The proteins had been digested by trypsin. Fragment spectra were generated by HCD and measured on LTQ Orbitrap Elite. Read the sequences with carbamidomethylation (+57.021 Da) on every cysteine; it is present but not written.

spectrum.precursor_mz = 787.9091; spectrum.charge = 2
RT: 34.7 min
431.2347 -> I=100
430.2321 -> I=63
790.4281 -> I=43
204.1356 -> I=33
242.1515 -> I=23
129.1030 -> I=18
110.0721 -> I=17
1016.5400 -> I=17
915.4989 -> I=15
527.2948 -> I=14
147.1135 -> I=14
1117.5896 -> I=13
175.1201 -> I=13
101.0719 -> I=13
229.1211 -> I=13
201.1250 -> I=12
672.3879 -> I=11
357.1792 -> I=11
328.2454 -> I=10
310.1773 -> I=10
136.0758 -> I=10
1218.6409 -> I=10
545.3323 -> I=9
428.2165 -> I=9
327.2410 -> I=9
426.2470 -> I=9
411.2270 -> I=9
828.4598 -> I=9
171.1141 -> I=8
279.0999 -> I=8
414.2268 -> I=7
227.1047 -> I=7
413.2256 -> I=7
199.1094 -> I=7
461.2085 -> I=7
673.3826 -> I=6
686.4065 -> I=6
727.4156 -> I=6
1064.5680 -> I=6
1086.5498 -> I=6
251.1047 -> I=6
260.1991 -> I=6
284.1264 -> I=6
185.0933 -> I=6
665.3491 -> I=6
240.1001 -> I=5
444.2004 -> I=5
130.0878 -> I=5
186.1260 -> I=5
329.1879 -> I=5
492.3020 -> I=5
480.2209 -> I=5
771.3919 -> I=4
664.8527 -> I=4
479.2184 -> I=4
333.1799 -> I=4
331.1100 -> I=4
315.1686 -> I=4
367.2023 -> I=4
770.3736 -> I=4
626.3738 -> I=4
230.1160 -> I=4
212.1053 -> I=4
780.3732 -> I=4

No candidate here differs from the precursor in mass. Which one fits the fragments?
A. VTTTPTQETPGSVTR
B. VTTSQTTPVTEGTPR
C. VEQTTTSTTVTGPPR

C, which is VEQTTTSTTVTGPPR. The matched b and y ions number 2 for A, 3 for B and 12 for C.

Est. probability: 99%
Peak assignments:
1016.5400,y(10)
915.4989,y(9)
527.2948,y(5)
1117.5896,y(11)
175.1201,y(1)
101.0719,immonium Q
229.1211,b(2)
201.1250,a(2)
357.1792,b(3)
1218.6409,y(12)
426.2470,y(4)
828.4598,y(8)
727.4156,y(7)
665.3491,y(13)-NH3^2+
329.1879,a(3)
664.8527,y(13)-H2O^2+
626.3738,y(6)